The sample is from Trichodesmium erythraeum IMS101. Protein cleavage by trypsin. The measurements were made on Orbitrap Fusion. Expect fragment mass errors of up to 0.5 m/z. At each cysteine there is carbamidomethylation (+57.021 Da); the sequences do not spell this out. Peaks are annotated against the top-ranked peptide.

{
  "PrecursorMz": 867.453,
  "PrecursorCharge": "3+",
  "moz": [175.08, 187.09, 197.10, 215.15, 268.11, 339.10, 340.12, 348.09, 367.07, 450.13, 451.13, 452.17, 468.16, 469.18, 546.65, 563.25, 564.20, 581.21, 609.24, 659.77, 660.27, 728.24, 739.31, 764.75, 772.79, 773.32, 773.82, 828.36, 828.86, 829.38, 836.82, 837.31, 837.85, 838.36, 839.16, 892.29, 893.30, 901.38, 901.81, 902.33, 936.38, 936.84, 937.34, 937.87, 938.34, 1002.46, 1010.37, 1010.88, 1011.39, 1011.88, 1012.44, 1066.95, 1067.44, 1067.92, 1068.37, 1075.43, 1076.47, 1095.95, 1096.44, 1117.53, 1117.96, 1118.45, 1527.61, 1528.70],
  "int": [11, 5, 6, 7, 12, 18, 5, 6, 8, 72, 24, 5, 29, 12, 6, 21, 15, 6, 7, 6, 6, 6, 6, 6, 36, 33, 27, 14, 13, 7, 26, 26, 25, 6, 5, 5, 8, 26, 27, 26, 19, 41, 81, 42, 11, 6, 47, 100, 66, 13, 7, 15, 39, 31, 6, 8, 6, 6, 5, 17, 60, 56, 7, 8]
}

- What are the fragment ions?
    175.08 y1
  936.38 y9
  546.65 y10++
  659.77 y12++
  772.79 y14++
  836.82 y15++
  937.34 y17++
  1010.88 y18++
  1067.44 y19++
  1117.96 y20++
  367.07 b4
  468.16 b5
  581.21 b6
  728.24 b7
  1075.43 y10-NH3
  450.13 b5-H2O
  563.25 b6-H2O
  339.10 a4
  828.36 y15-NH3++ or y15-H2O++
  451.13 b5-H2O isotope
  469.18 b5 isotope
  1076.47 y10-NH3 isotope

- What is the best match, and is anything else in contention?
  (pyro)-QAAITLFAEQPELIRPGGNAYTTR (prob. 99%)